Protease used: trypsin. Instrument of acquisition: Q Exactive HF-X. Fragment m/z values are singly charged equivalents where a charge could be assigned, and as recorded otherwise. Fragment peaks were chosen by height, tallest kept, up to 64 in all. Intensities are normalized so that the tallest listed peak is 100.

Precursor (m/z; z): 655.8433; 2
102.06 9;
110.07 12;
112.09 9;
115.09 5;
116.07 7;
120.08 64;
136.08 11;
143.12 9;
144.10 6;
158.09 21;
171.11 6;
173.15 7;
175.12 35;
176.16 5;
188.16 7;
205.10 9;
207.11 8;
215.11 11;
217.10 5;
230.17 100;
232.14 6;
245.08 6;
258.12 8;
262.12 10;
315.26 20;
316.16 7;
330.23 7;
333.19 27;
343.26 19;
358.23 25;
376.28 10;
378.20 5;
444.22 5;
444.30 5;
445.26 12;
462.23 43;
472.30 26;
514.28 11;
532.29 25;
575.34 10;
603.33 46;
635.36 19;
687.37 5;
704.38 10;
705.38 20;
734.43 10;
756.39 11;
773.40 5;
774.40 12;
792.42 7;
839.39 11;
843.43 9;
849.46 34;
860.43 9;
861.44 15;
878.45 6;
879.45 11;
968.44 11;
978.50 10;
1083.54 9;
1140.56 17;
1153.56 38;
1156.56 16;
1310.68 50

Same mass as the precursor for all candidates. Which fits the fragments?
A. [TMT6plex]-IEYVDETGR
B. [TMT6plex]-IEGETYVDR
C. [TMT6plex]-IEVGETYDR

A fits best. b and y ions matched in the spectrum: 12 for A, 5 for B and 5 for C.

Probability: 99%
Peak annotations: 102.06 (imm(E)), 112.09 (imm(R-NH3)), 136.08 (imm(Y)), 158.09 (y1-NH3), 175.12 (y1), 215.11 (y2-NH3), 230.17 (tag ion), 232.14 (y2), 315.26 (a1), 316.16 (y3-NH3), 333.19 (y3), 343.26 (b1), 444.22 (y4-H2O), 444.30 (a2), 462.23 (y4), 472.30 (b2), 635.36 (b3), 734.43 (b4), 839.39 (y7), 849.46 (b5), 968.44 (y8), 978.50 (b6), 1310.68 (precursor)